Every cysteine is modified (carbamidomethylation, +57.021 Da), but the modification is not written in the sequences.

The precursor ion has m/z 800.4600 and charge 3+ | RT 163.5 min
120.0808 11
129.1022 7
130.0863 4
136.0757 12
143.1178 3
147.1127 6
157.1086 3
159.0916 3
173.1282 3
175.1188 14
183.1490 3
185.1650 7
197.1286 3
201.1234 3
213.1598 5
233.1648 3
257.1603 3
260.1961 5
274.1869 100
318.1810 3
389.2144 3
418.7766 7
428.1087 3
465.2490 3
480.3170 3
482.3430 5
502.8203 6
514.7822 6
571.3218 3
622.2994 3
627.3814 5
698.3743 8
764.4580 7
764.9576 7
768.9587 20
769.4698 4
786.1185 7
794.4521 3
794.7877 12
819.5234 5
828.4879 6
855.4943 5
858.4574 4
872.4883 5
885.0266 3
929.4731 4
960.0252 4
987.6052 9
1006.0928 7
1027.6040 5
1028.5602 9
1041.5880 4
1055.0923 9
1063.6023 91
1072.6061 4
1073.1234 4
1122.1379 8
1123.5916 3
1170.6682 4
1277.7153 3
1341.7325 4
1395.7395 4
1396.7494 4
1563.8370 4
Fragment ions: 175.1188 [y1+ +R], 274.1869 [y2+ +V], 389.2144 [y3+ +D], 872.4883 [y7+], 1395.7395 [y12+], 698.3743 [y12++], 1563.8370 [y14+ +PA], 1072.6061 [y19++], 1122.1379 [y20++ +V], 482.3430 [b4+], 418.7766 [b7++ +PTR], 502.8203 [b9++ +PA], 764.4580 [b14++], 828.4879 [b15++ +Q], 885.0266 [b16++ +I], 1006.0928 [b18++ +LE], 1063.6023 [b19++ +D], 157.1086 [y1-H2O+], 257.1603 [y2-NH3+], 120.0808 [b2-NH3++], 233.1648 [b4-NH3++], 819.5234 [b7-NH3+], 987.6052 [b9-NH3+], 1055.0923 [b19-NH3++], 794.4521 [precursor-H2O+++], 794.7877 [precursor-NH3+++], 173.1282 [TV-CO internal], 185.1650 [VL-CO internal], 201.1234 [TV internal], 213.1598 [VL internal], 764.9576 [b14++ 13C], 1396.7494 [y12+ 13C]
Possible sequences: {"RVLLPTRPAPPTVEQILEDVR": "confident, 99%"}
Modified residues: none
Calculated monoisotopic mass: 2398.3696 Da
Error: -4.8 ppm
Protein match: UPF0449 protein C19orf25 (C19orf25, Q9UFG5)
Protein positions: 8-28
Organism: Homo sapiens
Neutral mass: 2398.358 Da
Residues whose order the peaks leave open: P5-R7, P8-A9, P10-E14, L17-E18

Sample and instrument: Material from Homo sapiens was analysed. Proteins were proteolysed with trypsin. Note that fragmentation was by HCD.